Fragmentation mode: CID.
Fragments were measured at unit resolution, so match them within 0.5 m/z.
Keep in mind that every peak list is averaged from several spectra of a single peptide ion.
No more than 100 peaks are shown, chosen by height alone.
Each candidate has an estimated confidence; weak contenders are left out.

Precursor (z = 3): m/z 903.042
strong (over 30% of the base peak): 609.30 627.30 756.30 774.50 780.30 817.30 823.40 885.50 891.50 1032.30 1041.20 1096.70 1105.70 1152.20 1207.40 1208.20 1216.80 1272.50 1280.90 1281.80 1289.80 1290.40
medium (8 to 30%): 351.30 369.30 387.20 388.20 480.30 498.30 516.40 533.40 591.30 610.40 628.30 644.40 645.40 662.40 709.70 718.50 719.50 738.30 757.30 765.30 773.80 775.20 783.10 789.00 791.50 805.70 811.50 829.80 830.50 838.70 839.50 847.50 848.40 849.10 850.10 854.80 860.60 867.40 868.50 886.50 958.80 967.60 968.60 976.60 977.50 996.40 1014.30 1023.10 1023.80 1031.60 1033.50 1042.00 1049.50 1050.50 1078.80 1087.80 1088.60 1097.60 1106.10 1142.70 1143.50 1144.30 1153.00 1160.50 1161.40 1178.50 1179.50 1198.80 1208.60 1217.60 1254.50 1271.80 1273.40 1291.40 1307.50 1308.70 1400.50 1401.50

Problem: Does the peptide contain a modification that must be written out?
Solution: Yes. What should be reported: cyclisation to pyroglutamate on Q1.

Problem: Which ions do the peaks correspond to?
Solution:
533.40  y4
662.40  y5
791.50  y6
1049.50  y8
1178.50  y9
1307.50  y10
718.50  y11++
783.10  y12++
847.50  y13++
976.60  y15++
1041.20  y16++
1105.70  y17++
780.30  y18+++
823.40  y19+++
498.30  b4
627.30  b5
756.30  b6
1143.50  b9
1272.50  b10
1400.50  b11
765.30  b12++
829.80  b13++
958.80  b15++
1152.20  b18++
1216.80  b19++
1280.90  b20++
644.40  y5-H2O
480.30  b4-H2O
609.30  b5-H2O
738.30  b6-H2O
867.40  b7-H2O
996.40  b8-H2O
885.50  b7 or b14-H2O++
1160.50  y9-H2O or y18-H2O++
610.40  b5-H2O M+1
628.30  b5 M+1
757.30  b6 M+1
868.50  b7-H2O M+1
1050.50  y8 M+1
1144.30  b9 M+1
1179.50  y9 M+1
1273.40  b10 M+1
1308.70  y10 M+1
1401.50  b11 M+1

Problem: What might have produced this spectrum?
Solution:
#1 Q[Gln->pyro-Glu]EEKEEEEEEKEEEEEEKEEK - 99%

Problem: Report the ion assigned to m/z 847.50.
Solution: The peak at m/z 847.50 belongs to y13++, i.e. the last 13 residues (EEKEEEEEEKEEK), charge 2+.

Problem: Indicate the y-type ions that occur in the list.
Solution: y4, y5, y6, y8, y9, y10, y11, y12, y13, y15, y16, y17, y18 and y19.